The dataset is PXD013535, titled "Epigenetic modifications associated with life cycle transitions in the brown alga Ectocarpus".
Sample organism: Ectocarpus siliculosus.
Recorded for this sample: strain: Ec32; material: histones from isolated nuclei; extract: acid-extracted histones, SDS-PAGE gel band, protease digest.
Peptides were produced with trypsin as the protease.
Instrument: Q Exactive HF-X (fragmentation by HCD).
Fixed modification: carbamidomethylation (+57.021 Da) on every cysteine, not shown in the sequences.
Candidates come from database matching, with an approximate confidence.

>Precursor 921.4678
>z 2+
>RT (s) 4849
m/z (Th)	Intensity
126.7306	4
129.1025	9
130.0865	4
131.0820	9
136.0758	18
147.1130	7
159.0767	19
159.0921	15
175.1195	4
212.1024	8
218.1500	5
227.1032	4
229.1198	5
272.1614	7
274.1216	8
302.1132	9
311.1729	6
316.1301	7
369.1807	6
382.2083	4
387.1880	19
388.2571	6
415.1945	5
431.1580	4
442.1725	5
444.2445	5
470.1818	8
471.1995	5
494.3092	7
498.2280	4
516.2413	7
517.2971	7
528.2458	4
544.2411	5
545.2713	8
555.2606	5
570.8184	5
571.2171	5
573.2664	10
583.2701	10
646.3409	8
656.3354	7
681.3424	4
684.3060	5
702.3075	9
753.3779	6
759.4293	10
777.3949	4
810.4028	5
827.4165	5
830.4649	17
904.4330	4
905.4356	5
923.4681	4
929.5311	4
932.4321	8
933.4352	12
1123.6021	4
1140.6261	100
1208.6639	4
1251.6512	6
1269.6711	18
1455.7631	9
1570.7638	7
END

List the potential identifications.
SALDWEPNVALEEGLAK 99%

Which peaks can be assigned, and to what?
{"129.10": "y1-H2O", "130.09": "y1-NH3", "131.08": "a2", "147.11": "y1", "159.08": "b2", "159.09": "imm. W", "212.10": "PN internal", "218.15": "y2", "227.10": "EP internal", "229.12": "LD internal", "272.16": "b3", "274.12": "DW-CO internal", "302.11": "DW internal", "311.17": "PNV internal", "316.13": "WE internal", "369.18": "b4-H2O", "382.21": "PNVA internal", "387.19": "b4", "388.26": "y4", "431.16": "DWE internal", "517.30": "y5", "544.24": "LDWE internal", "545.27": "a5", "555.26": "b5-H2O", "570.82": "y11^2+", "573.27": "b5", "646.34": "y6", "684.31": "b6-H2O", "702.31": "b6", "759.43": "y7", "830.46": "y8", "929.53": "y9", "1123.60": "y11-NH3", "1140.63": "y11", "1251.65": "y12-H2O", "1269.67": "y12", "1455.76": "y13", "1570.76": "y14"}

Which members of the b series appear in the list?
b2, b3, b4, b5 and b6.

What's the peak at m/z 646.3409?
You are looking at y6 at m/z 646.3409, which corresponds to the last 6 residues (EEGLAK), charge 1+.